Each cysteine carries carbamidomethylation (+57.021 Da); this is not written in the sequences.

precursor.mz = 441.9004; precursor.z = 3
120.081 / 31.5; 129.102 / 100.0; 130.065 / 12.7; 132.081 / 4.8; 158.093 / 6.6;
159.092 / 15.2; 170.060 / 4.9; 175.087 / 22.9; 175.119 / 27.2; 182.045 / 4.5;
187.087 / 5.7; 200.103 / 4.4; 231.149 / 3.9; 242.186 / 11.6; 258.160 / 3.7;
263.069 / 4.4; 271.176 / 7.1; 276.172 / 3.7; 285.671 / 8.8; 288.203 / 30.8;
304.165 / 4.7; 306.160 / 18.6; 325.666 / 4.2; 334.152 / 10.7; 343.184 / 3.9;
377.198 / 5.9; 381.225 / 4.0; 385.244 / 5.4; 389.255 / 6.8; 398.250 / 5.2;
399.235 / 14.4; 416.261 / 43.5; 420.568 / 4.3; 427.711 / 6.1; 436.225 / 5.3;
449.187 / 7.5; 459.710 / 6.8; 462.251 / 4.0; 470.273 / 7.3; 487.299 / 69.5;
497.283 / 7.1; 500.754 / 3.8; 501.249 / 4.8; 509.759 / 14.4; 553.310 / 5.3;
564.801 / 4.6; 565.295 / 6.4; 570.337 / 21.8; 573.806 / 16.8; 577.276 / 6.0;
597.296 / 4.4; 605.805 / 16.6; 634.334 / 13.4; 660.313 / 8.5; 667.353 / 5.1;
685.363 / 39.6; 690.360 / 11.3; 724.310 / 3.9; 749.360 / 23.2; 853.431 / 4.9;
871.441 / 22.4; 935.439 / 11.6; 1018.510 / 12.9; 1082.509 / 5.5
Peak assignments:
175.12 → y1
288.20 → y2
416.26 → y3
487.30 → y4
634.33 → y5
749.36 → y6
935.44 → y7
1082.51 → y8
605.81 → y9^2
242.19 → b2
389.26 → b3
690.36 → b5
158.09 → y1-NH3
271.18 → y2-NH3
398.25 → y3-H2O
399.24 → y3-NH3
470.27 → y4-NH3
570.34 → y5-CH4SO
685.36 → y6-CH4SO
871.44 → y7-CH4SO
459.71 → y7-NH3^2
1018.51 → y8-CH4SO
573.81 → y9-CH4SO^2
597.30 → y9-NH3^2
420.57 → precursor-CH4SO^3
436.23 → precursor-NH3^3
200.10 → int AQ
263.07 → int DM(ox)
276.17 → int KF
306.16 → int FW-CO
334.15 → int FW
462.25 → int KFW
577.28 → int KFWD
120.08 → Imm-F
159.09 → Imm-W
Top hit: LKFWDM(ox)AQLR (99%)
PTMs: oxidation on M6
Calculated mass: 1322.6805 Da
Error: -0.9 ppm
Matched intensity: 66%
Protein match: WD repeat-containing protein 55 (WDR55, Q9H6Y2)
Location: 319-328
Protein's organism: Homo sapiens
Residues the ladder does not order: none

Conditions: Material from Homo sapiens was analysed. For digestion, trypsin was used. The method of fragmentation was HCD.